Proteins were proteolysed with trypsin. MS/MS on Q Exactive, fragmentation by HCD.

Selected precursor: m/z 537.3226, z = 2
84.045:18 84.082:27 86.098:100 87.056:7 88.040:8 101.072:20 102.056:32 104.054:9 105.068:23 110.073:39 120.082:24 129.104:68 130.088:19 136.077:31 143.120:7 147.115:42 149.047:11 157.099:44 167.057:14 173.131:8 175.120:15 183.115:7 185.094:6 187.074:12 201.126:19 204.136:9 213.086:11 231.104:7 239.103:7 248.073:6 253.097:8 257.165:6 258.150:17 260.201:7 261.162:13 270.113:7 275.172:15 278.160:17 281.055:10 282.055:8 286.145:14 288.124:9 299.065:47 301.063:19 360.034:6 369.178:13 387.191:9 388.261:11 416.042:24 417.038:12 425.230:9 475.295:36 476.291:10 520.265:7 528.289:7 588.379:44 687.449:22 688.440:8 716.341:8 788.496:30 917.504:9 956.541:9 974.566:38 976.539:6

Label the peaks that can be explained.
immonium L/I 86.098
a2 129.104
b2 157.099
y5 588.379
y1 147.115
y9 974.566
y4 475.295
immonium E 102.056
y7 788.496
immonium K-NH3 84.082
y6 687.449
immonium Q 101.072
int(TV) 201.126
y1-NH3 130.088
immonium E-H2O 84.045
a3 258.150
y2 275.172
b3 286.145
b4-H2O 369.178
int(GE) 187.074
y3 388.261
int(GET) 288.124
y9-H2O 956.541
b4 387.191
int(TV-CO) 173.131
int(TV-H2O) 183.115
int(GET-H2O) 270.113
y2-H2O 257.165

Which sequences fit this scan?
VGETVLSLQK, very strong, 99%

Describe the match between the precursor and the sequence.
Taking 537.3137 as the calculated m/z, the error equals +16.6 ppm.

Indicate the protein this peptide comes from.
Splicing factor 3B subunit 3 (SF3B3, Q15393), residues 1097 to 1106.